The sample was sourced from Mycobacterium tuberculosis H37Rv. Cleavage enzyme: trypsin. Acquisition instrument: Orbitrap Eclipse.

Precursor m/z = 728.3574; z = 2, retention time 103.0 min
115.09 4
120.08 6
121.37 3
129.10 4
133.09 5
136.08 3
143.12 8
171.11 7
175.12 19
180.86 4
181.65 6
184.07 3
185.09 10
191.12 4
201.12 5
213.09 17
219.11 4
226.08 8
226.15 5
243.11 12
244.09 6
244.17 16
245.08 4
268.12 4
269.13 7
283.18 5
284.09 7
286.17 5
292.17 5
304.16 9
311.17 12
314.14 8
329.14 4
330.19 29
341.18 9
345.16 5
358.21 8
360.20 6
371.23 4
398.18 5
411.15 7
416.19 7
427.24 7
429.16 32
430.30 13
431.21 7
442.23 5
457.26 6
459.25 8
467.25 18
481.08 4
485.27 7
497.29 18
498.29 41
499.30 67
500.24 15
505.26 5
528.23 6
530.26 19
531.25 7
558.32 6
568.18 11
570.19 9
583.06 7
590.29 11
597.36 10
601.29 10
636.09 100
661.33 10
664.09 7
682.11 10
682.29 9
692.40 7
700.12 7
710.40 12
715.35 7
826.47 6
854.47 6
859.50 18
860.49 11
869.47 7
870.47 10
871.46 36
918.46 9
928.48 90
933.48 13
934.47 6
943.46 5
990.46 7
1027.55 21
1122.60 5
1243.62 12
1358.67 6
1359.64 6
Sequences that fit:
1) PDTDVGPLATEQGR, 99%
Mods: none | Molecular formula: C60H98N18O24 | Calculated mass: 1454.7001 Da | Precursor error: +0.1 ppm | Bond coverage: 10 of 13 | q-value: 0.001 | Source protein: Succinate-semialdehyde dehydrogenase [NADP(+)] 1 (gabD1, P9WNX9) | Protein's organism: Mycobacterium tuberculosis | Residues whose order the peaks leave open: P7-L8, T10-E11, Q12-G13
Peaks accounted for: 175.12: y1 +R, 360.20: y3 +QG, 590.29: y5 +TE, 661.33: y6 +A, 871.46: y8 +PL, 928.48: y9 +G, 1027.55: y10 +V, 1243.62: y12 +TD, 1358.67: y13 +D, 213.09: b2 +PD, 314.14: b3 +T, 429.16: b4 +D, 528.23: b5 +V, 411.15: b4-H2O, 185.09: a2, 500.24: a5